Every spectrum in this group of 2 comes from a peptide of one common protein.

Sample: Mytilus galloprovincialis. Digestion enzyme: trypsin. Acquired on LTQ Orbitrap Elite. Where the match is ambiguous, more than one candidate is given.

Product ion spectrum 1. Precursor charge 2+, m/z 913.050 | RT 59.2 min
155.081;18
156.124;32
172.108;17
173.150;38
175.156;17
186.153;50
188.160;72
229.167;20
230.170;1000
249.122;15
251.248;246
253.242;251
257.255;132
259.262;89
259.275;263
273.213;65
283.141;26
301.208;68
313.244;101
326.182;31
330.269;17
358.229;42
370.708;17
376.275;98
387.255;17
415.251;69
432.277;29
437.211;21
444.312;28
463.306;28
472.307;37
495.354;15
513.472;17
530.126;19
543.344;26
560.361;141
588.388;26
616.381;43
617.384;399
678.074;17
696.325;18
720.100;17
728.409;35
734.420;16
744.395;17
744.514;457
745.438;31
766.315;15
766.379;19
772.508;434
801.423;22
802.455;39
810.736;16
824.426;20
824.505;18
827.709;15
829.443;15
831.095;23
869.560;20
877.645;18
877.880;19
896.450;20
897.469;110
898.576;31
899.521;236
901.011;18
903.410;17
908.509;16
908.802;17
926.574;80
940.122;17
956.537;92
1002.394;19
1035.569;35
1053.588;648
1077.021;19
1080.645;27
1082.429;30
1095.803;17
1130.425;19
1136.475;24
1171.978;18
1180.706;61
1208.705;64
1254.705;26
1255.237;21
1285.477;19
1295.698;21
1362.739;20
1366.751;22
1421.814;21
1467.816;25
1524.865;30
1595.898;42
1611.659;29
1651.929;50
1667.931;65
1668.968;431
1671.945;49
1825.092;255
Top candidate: [+229.1629]-AGGK[+229.1629]PGPGQGPSK[+229.1629]
P(correct): 99%
Fragment assignments: y1 (376.275), y2 (463.306), y3 (560.361), y4 (617.384), y5 (745.438), y6 (802.455), y7 (899.521), y8 (956.537), y9 (1053.588), y12 (1524.865), b1 (301.208), b2 (358.229), b3 (415.251), b4 (772.508), b5 (869.560), b6 (926.574), b8 (1080.645), b9 (1208.705), y5-NH3 (728.409), y9-H2O (1035.569), a1 (273.213), a3 (387.255), a4 (744.514), parent (1825.092), int(PGQ) (283.141), int(PGPGQ) (437.211), int(GGK[+229.1629]) (472.307), intact tag (230.170)

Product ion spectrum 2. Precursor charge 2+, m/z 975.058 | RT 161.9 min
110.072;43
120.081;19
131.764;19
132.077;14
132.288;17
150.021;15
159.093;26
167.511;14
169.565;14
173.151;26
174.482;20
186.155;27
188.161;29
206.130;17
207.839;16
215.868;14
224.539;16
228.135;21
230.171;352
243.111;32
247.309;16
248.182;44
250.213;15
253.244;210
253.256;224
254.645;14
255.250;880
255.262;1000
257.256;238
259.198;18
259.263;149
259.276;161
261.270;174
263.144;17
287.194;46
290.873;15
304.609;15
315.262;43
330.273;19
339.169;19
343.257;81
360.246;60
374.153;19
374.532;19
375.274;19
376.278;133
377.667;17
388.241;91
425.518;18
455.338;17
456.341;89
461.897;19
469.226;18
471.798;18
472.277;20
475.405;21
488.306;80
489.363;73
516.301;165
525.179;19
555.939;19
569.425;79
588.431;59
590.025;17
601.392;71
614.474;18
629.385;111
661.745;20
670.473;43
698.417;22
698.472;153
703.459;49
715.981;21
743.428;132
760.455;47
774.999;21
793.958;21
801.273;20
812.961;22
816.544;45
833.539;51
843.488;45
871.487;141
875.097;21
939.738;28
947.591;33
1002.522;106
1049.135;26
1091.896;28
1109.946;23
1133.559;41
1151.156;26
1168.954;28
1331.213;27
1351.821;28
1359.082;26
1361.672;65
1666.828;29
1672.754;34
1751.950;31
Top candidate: [+229.1629]-GTQLNQMMIDVLK[+229.1629]
P(correct): 99%
Fragment assignments: y1 (376.278), y2 (489.363), y3 (588.431), y4 (703.459), y5 (816.544), y6 (947.591), b1 (287.194), b2 (388.241), b3 (516.301), b4 (629.385), b5 (743.428), b6 (871.487), b7 (1002.522), b10 (1361.672), a1 (259.198), a2 (360.246), a3 (488.306), a4 (601.392), a6 (843.488), int(NQM) (374.153), intact tag (230.171)

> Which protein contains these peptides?
Uncharacterized protein (MGAL_10B055462, A0A8B6GZE3).

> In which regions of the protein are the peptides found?
GTQLNQMMIDVLK (263-275), AGGKPGPGQGPSK (330-342).

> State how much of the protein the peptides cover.
4%, that is 26 of 597 residues.